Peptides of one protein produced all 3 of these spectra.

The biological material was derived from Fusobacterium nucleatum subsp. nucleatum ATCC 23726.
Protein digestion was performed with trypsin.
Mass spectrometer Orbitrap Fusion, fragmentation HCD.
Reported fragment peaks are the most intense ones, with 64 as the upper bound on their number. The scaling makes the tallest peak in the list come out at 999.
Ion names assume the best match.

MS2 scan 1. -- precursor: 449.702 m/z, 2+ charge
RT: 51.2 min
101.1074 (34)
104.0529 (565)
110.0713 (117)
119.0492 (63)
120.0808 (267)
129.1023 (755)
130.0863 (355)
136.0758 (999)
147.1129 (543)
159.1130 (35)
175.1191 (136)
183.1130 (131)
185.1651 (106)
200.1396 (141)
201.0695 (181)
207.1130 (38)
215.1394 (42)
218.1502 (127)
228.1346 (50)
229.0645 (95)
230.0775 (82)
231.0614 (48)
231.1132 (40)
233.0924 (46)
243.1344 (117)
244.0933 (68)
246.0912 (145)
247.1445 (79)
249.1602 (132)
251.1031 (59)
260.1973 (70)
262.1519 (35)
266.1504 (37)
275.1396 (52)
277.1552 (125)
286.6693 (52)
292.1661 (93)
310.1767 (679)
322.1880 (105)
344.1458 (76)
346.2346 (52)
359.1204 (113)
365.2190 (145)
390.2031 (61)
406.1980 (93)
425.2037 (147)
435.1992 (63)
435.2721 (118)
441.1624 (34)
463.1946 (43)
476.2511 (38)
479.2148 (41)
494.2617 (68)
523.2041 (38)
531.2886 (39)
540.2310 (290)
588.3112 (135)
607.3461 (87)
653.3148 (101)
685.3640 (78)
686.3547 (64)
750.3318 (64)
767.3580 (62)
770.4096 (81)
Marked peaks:
  101.1074 K immonium
  104.0529 M immonium
  129.1023 y1-H2O
  130.0863 y1-NH3
  136.0758 Y immonium
  147.1129 y1
  200.1396 int(NL-CO)
  228.1346 int(NL)
  229.0645 b2-NH3
  231.0614 int(N(+0.98)D)
  246.0912 b2
  292.1661 y2-H2O
  310.1767 y2
  344.1458 int(LN(+0.98)D)
  425.2037 y3
  523.2041 y4-NH3
  540.2310 y4
  653.3148 y5
  750.3318 y6-NH3
  767.3580 y6
Proposed peptides:
1. MNLN(+0.98)DYK (prob. 99%)

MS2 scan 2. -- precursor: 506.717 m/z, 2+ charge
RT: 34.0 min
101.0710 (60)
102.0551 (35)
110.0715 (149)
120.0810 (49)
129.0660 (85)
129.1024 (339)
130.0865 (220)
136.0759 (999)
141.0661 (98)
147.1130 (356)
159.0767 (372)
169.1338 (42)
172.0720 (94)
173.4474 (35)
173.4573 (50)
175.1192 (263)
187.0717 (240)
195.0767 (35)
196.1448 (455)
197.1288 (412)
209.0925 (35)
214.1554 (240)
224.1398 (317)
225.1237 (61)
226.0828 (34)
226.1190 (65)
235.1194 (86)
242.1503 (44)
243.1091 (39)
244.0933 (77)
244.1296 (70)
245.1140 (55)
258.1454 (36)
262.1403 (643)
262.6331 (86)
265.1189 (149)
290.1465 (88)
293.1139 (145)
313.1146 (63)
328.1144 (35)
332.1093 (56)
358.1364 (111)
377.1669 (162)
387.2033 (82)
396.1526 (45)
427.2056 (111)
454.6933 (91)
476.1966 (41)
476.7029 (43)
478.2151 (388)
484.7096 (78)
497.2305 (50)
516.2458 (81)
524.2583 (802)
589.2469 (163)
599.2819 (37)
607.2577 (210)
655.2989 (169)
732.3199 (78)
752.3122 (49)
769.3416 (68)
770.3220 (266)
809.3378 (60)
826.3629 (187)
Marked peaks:
  110.0715 H immonium
  159.0767 a2
  175.1192 y1
  187.0717 b2
  226.0828 b3-H2O
  243.1091 int(AGN)
  244.0933 b3
  262.6331 y4++
  290.1465 y2
  358.1364 b4
  427.2056 y3
  524.2583 y4
  655.2989 y5
  752.3122 y6-NH3
  769.3416 y6
  809.3378 y7-NH3
  826.3629 y7
Proposed peptides:
1. DAGNMPHDR (prob. 99%)

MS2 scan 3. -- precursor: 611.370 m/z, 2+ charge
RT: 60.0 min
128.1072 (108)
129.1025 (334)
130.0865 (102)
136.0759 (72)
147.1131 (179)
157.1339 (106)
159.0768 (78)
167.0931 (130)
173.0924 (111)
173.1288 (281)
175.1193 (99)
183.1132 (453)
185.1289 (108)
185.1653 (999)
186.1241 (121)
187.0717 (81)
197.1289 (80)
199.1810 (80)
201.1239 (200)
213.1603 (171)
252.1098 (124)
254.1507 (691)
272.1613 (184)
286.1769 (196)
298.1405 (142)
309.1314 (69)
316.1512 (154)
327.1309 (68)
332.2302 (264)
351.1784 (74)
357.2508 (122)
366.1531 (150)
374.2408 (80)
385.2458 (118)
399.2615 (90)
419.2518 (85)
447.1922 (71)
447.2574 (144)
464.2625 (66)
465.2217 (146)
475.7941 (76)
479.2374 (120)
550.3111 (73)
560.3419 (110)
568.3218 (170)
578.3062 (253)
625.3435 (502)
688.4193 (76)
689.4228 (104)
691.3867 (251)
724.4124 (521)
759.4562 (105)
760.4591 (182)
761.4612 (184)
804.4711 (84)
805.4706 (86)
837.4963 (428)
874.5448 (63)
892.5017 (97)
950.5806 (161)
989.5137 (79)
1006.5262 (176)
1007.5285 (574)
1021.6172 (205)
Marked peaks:
  129.1025 y1-H2O
  130.0865 y1-NH3
  147.1131 y1
  173.1288 a2
  183.1132 b2-H2O
  201.1239 b2
  254.1507 b3-H2O
  272.1613 b3
  286.1769 int(TAL)
  351.1784 int(VGH(+57.02))
  357.2508 a4
  366.1531 int(GH(+57.02)N)
  374.2408 y3
  385.2458 b4
  399.2615 int(TALL)
  419.2518 y7++
  464.2625 int(LVGH(+57.02))
  465.2217 int(VGH(+57.02)N)
  475.7941 y8++
  479.2374 int(GH(+57.02)NI)
  550.3111 y4-H2O
  568.3218 y4
  625.3435 y5
  724.4124 y6
  837.4963 y7
  950.5806 y8
  1021.6172 y9
Proposed peptides:
1. VTALLVGH(+57.02)NIK (prob. 90%)

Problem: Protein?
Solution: Electron transfer flavoprotein FAD-binding domain protein (etfA, D5RDU7).

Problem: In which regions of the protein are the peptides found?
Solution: MNLNDYK (1-7), VTALLVGHNIK (96-106), DAGNMPHDR (307-315).

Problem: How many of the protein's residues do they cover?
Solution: That is 27 of 391 residues, so 7%.